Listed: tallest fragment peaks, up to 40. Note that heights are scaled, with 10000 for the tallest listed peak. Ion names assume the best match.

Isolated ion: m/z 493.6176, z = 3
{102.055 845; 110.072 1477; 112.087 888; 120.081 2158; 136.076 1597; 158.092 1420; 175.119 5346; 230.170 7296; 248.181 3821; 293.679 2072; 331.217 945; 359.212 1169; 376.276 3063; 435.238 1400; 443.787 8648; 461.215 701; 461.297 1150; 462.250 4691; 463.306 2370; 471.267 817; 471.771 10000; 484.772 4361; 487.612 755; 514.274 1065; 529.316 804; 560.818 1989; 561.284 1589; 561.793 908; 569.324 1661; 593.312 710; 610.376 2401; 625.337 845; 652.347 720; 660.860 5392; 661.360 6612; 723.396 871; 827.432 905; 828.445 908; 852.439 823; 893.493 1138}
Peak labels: 230.170 is cleaved tag, 376.276 is y1, 610.376 is y3, 463.306 is y2, 120.081 is imm F, 293.679 is b3++, 560.818 is y8++, 569.324 is b3-NH3, 435.238 is b6++, 359.212 is b1, 893.493 is y6, 331.217 is a1, 112.087 is imm R-NH3, 723.396 is b5-NH3, 102.055 is imm E, 852.439 is b6-NH3, 487.612 is precursor-H2O+++
Best candidate: (tmt)-EARPGEFSK(tmt) (0.99)
Elemental formula: C60[13C]8H109N15[15N]2O19
Calculated mass: 1477.8295 Da
Precursor mass error: +1.0 ppm
Share of listed intensity explained: 33%
Backbone bonds with an ion: 5 of 8
Neutral mass: 1477.831 Da
Order taken from the database: A2-R3, P4-E6

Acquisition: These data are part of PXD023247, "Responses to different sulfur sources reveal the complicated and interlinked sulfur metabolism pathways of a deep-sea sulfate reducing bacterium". Organism(s): Oceanidesulfovibrio marinus. Recorded for this sample: run type: fraction series; strain: CS1; material: cells. The digest was prepared with trypsin. The measurements used Q Exactive Plus as the mass spectrometer and HCD for fragmentation.